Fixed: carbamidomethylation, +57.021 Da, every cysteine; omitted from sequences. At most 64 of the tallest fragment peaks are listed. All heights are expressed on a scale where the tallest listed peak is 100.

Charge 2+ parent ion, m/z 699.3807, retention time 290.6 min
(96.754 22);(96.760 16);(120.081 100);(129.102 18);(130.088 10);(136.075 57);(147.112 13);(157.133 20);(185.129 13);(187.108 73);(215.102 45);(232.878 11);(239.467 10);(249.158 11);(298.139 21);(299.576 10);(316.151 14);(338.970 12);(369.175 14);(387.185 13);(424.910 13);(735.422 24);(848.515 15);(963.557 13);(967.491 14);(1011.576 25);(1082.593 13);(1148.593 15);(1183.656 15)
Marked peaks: a2 187.108, imm Y 136.075, b2 215.102, y9 1011.576, y7 735.422, b3-H2O 298.139, y1-H2O 129.102, y8 848.515, y11 1183.656, b4-H2O 369.175, b3 316.151, y1 147.112, b4 387.185, y10 1082.593, y1-NH3 130.088
Likeliest peptide: DVTAYLTSITSVK (confidence 99%)
Modifications: none
Theoretical neutral mass: 1396.7450 Da
Matched intensity: 57%
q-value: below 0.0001
Protein match: Uncharacterized protein (TRIADDRAFT_62006, B3SCK6)
Neutral mass: 1396.747 Da

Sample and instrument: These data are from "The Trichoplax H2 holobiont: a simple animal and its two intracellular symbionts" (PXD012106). The sample analysed here came from Trichoplax sp. H2. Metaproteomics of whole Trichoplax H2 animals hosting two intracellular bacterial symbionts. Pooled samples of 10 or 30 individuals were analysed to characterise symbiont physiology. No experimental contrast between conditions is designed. The sample: material: whole animals. Protein cleavage by trypsin. Setup: Q Exactive, HCD.